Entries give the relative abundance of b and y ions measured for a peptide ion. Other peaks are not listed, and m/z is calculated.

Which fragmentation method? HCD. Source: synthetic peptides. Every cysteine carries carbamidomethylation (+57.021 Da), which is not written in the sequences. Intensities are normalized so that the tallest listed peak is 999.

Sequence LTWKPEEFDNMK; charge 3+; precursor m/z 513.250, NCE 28
1009.430 ; intensité 999 = y8,
712.829 ; intensité 762 = y11(2+),
662.306 ; intensité 480 = y10(2+),
569.266 ; intensité 351 = y9(2+),
215.139 ; intensité 270 = b2,
505.218 ; intensité 114 = y8(2+),
654.292 ; intensité 106 = y5,
392.196 ; intensité 67 = y3,
783.334 ; intensité 54 = y6,
147.113 ; intensité 50 = y1,
1137.525 ; intensité 47 = y9,
912.377 ; intensité 29 = y7,
278.153 ; intensité 22 = y2,
327.649 ; intensité 21 = y5(2+),
884.451 ; intensité 13 = b7,
755.409 ; intensité 7 = b6,
442.729 ; intensité 6 = b7(2+),
630.798 ; intensité 5 = b10(2+),
573.777 ; intensité 3 = b9(2+)

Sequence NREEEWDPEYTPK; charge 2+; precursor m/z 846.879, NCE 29
959.385 ; intensité 999 = b7,
244.166 ; intensité 632 = y2,
734.372 ; intensité 363 = y6,
1185.481 ; intensité 236 = b9,
1449.592 ; intensité 181 = b11,
345.213 ; intensité 139 = y3,
1348.544 ; intensité 92 = b10,
147.113 ; intensité 90 = y1,
658.279 ; intensité 73 = b5,
844.358 ; intensité 61 = b6,
508.277 ; intensité 59 = y4,
529.237 ; intensité 40 = b4,
1422.606 ; intensité 35 = y11,
725.299 ; intensité 28 = b11(2+),
528.723 ; intensité 25 = b8(2+),
480.196 ; intensité 22 = b7(2+),
271.151 ; intensité 21 = b2,
1035.478 ; intensité 20 = y8,
593.244 ; intensité 19 = b9(2+),
674.776 ; intensité 14 = b10(2+),
1164.521 ; intensité 13 = y9,
400.194 ; intensité 12 = b3,
849.399 ; intensité 12 = y7,
637.319 ; intensité 9 = y5,
1056.438 ; intensité 7 = b8,
1293.563 ; intensité 4 = y10,
422.683 ; intensité 3 = b6(2+)

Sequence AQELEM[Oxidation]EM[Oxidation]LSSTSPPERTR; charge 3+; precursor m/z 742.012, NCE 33
200.103 ; intensité 999 = b2,
329.146 ; intensité 567 = b3,
1012.967 ; intensité 496 = y17(2+),
891.904 ; intensité 432 = y15(2+),
948.445 ; intensité 403 = y16(2+),
753.865 ; intensité 373 = y13(2+),
827.382 ; intensité 359 = y14(2+),
559.283 ; intensité 331 = y10(2+),
689.343 ; intensité 236 = y12(2+),
615.826 ; intensité 235 = y11(2+),
378.212 ; intensité 176 = y6(2+),
755.416 ; intensité 140 = y6,
515.767 ; intensité 139 = y9(2+),
175.119 ; intensité 114 = y1,
421.728 ; intensité 71 = y7(2+),
432.268 ; intensité 68 = y3,
472.251 ; intensité 60 = y8(2+),
442.230 ; intensité 54 = b4,
1117.560 ; intensité 50 = y10,
276.167 ; intensité 43 = y2,
658.363 ; intensité 37 = y5,
943.496 ; intensité 34 = y8,
1030.528 ; intensité 30 = y9,
329.685 ; intensité 26 = y5(2+),
718.308 ; intensité 17 = b6

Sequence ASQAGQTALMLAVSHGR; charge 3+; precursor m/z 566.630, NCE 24
706.377 ; intensité 999 = y14(2+),
670.859 ; intensité 852 = y13(2+),
770.407 ; intensité 256 = y15(2+),
578.319 ; intensité 188 = y11(2+),
287.135 ; intensité 136 = b3,
358.172 ; intensité 133 = b4,
626.337 ; intensité 121 = y6,
555.300 ; intensité 107 = y5,
762.385 ; intensité 98 = b16(2+),
642.348 ; intensité 97 = y12(2+),
159.076 ; intensité 95 = b2,
456.231 ; intensité 93 = y4,
739.421 ; intensité 87 = y7,
870.461 ; intensité 73 = y8,
527.795 ; intensité 61 = y10(2+),
492.276 ; intensité 44 = y9(2+),
983.545 ; intensité 40 = y9,
369.199 ; intensité 32 = y3,
435.734 ; intensité 31 = y8(2+),
232.140 ; intensité 22 = y2,
1054.583 ; intensité 19 = y10,
415.194 ; intensité 18 = b5,
370.214 ; intensité 16 = y7(2+),
828.421 ; intensité 15 = b9,
175.119 ; intensité 15 = y1,
313.672 ; intensité 13 = y6(2+),
813.923 ; intensité 12 = y16(2+),
959.461 ; intensité 12 = b10,
1155.630 ; intensité 11 = y11,
644.300 ; intensité 8 = b7,
278.154 ; intensité 8 = y5(2+),
228.619 ; intensité 6 = y4(2+)

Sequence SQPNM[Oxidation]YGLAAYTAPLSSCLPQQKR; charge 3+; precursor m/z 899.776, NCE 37
1313.699 ; intensité 999 = y11,
656.384 ; intensité 778 = y5,
1103.563 ; intensité 531 = y9,
1016.531 ; intensité 276 = y8,
216.098 ; intensité 255 = b2,
175.119 ; intensité 252 = y1,
1384.737 ; intensité 195 = y12,
769.468 ; intensité 179 = y6,
1216.647 ; intensité 174 = y10,
1485.784 ; intensité 159 = y13,
929.499 ; intensité 158 = y7,
303.214 ; intensité 94 = y2,
1648.848 ; intensité 91 = y14,
280.169 ; intensité 73 = y4(2+),
328.696 ; intensité 72 = y5(2+),
431.272 ; intensité 65 = y3,
552.285 ; intensité 62 = y9(2+),
692.872 ; intensité 55 = y12(2+),
1719.885 ; intensité 41 = y15,
465.253 ; intensité 39 = y7(2+)

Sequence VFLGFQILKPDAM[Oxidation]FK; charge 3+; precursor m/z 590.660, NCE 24
762.418 ; intensité 999 = y13(2+),
247.144 ; intensité 465 = b2,
705.876 ; intensité 399 = y12(2+),
835.952 ; intensité 184 = y14(2+),
360.228 ; intensité 52 = b3,
724.333 ; intensité 50 = y6,
677.365 ; intensité 44 = y11(2+),
603.831 ; intensité 26 = y10(2+),
426.718 ; intensité 17 = y7(2+),
512.254 ; intensité 17 = y4,
852.428 ; intensité 11 = y7,
965.512 ; intensité 10 = y8,
539.802 ; intensité 8 = y9(2+),
362.670 ; intensité 8 = y6(2+),
417.250 ; intensité 8 = b4,
805.461 ; intensité 7 = b7,
483.260 ; intensité 7 = y8(2+),
147.113 ; intensité 6 = y1,
294.181 ; intensité 6 = y2,
918.545 ; intensité 6 = b8,
564.318 ; intensité 4 = b5,
692.377 ; intensité 4 = b6

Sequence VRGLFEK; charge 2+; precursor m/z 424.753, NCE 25
702.393 ; intensité 999 = b6,
573.351 ; intensité 512 = b5,
147.113 ; intensité 425 = y1,
426.282 ; intensité 155 = b4,
276.155 ; intensité 85 = y2,
593.329 ; intensité 64 = y5,
423.224 ; intensité 42 = y3,
256.177 ; intensité 41 = b2,
351.700 ; intensité 9 = b6(2+),
375.219 ; intensité 7 = y6(2+),
287.179 ; intensité 7 = b5(2+),
313.198 ; intensité 6 = b3,
749.430 ; intensité 5 = y6

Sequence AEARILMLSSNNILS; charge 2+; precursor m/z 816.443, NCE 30
650.838 ; intensité 999 = b12(2+),
898.518 ; intensité 839 = b8,
707.380 ; intensité 681 = b13(2+),
1300.668 ; intensité 587 = b12,
785.434 ; intensité 564 = b7,
654.393 ; intensité 441 = b6,
985.550 ; intensité 346 = b9,
219.134 ; intensité 252 = y2,
1413.752 ; intensité 207 = b13,
1186.625 ; intensité 199 = b11,
1072.582 ; intensité 169 = b10,
593.816 ; intensité 104 = b11(2+),
541.309 ; intensité 101 = b5,
493.279 ; intensité 83 = b9(2+),
428.225 ; intensité 73 = b4,
449.763 ; intensité 54 = b8(2+),
201.087 ; intensité 36 = b2,
332.218 ; intensité 30 = y3

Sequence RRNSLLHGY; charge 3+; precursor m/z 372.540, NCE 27
370.730 ; intensité 999 = b6(2+),
439.259 ; intensité 512 = b7(2+),
182.081 ; intensité 287 = y1,
239.103 ; intensité 280 = y2,
467.770 ; intensité 224 = b8(2+),
314.188 ; intensité 104 = b5(2+),
740.453 ; intensité 85 = b6,
376.162 ; intensité 66 = y3,
257.646 ; intensité 37 = b4(2+),
489.246 ; intensité 33 = y4,
627.369 ; intensité 30 = b5,
157.108 ; intensité 15 = b2(2+),
214.130 ; intensité 13 = b3(2+),
689.362 ; intensité 6 = y6

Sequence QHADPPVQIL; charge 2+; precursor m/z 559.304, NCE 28
873.421 ; intensité 999 = b8,
323.651 ; intensité 598 = b6(2+),
745.363 ; intensité 519 = b7,
245.186 ; intensité 404 = y2,
437.214 ; intensité 389 = b8(2+),
549.242 ; intensité 250 = b5,
373.185 ; intensité 249 = b7(2+),
132.102 ; intensité 190 = y1,
452.189 ; intensité 154 = b4,
986.505 ; intensité 86 = b9,
493.756 ; intensité 76 = b9(2+),
666.419 ; intensité 55 = y6,
275.124 ; intensité 48 = b5(2+),
266.125 ; intensité 24 = b2

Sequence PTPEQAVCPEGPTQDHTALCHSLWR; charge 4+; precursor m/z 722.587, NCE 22
1002.971 ; intensité 999 = y17(2+),
668.983 ; intensité 985 = y17(3+),
624.299 ; intensité 472 = b6,
889.923 ; intensité 396 = y15(2+),
861.412 ; intensité 336 = y14(2+),
883.398 ; intensité 324 = b8,
897.080 ; intensité 264 = y23(3+),
593.618 ; intensité 239 = y15(3+),
199.108 ; intensité 239 = b2,
1082.986 ; intensité 216 = y18(2+),
574.611 ; intensité 190 = y14(3+),
553.262 ; intensité 159 = b5,
698.333 ; intensité 82 = y11(2+),
954.445 ; intensité 78 = y16(2+),
425.203 ; intensité 67 = b4,
755.349 ; intensité 50 = y19(3+),
561.314 ; intensité 35 = y4,
779.028 ; intensité 34 = y20(3+),
1109.493 ; intensité 31 = b10,
762.362 ; intensité 31 = y12(2+),
1166.515 ; intensité 31 = b11,
175.119 ; intensité 29 = y1,
858.404 ; intensité 28 = y6,
1132.520 ; intensité 28 = y19(2+),
821.715 ; intensité 23 = y21(3+),
640.819 ; intensité 21 = y10(2+),
427.549 ; intensité 21 = y10(3+),
349.690 ; intensité 17 = y5(2+),
572.290 ; intensité 17 = y9(2+),
474.282 ; intensité 14 = y3,
361.198 ; intensité 11 = y2

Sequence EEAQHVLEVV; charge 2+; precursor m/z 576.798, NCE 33
936.442 ; intensité 999 = b8,
694.315 ; intensité 549 = b6,
118.086 ; intensité 489 = y1,
807.400 ; intensité 454 = b7,
217.155 ; intensité 409 = y2,
595.247 ; intensité 348 = b5,
1035.510 ; intensité 133 = b9,
259.092 ; intensité 79 = b2